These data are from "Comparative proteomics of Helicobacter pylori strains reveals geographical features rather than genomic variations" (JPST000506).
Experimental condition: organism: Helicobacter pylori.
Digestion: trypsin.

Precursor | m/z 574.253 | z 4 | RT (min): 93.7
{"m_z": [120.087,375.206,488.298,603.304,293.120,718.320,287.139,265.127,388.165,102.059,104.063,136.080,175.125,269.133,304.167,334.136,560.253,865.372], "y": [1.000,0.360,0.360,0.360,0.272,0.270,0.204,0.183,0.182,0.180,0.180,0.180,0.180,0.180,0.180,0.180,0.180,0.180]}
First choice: ATEEIYEEFADMFDDLAER
Match probability: 60%
Not ruled out: none found
Neutral mass: 2292.983 Da
Interpreted peaks: 304.17 -> y_2 +ER | 375.21 -> y_3 +A | 603.30 -> y_5 +DL | 287.14 -> y_2-17